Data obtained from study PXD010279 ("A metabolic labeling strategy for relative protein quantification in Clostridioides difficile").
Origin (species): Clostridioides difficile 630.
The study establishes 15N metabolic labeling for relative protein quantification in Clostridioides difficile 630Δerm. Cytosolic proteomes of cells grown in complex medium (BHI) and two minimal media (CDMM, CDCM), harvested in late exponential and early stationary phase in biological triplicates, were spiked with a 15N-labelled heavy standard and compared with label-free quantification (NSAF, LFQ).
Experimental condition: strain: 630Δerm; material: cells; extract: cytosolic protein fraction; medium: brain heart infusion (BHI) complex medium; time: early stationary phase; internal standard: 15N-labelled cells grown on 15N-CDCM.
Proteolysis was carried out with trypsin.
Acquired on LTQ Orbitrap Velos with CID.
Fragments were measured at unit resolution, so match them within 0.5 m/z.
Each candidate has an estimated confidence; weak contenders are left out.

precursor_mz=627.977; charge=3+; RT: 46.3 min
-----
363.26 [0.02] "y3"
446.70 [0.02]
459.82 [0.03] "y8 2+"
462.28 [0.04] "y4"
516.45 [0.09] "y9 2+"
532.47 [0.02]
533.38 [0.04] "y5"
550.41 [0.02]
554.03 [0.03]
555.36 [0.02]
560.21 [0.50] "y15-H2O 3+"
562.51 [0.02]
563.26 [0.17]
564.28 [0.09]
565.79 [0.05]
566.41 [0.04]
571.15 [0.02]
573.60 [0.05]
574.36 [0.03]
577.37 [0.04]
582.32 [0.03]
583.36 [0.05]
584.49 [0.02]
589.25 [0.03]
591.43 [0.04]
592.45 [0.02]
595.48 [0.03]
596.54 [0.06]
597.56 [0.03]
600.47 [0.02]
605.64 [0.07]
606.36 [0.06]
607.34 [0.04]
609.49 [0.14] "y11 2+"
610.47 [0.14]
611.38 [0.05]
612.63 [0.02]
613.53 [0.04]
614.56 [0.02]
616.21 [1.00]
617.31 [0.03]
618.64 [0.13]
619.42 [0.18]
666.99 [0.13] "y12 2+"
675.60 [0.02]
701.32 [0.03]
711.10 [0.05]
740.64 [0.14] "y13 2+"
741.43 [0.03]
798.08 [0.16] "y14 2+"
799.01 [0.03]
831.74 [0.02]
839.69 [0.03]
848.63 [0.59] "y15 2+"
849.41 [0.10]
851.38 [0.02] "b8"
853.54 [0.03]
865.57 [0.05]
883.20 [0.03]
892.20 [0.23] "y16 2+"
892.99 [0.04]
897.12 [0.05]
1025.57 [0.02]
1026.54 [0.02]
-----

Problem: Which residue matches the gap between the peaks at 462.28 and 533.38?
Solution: It works out to 71.10, which fits alanine (A) (residue mass 71.04).

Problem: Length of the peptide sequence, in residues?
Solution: Residue count: 17.

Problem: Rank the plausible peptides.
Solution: VSTDFDADLKEQAVSTR (near certain, 99%)

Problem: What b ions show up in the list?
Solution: b8.

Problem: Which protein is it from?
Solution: Methionine--tRNA ligase (metG, Q181D9), residues 378 to 394.

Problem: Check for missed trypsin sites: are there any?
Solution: Yes, 1; the enzyme did not cut after K10.

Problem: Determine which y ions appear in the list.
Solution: y3, y4, y5, y8, y9, y11, y12, y13, y14, y15 and y16.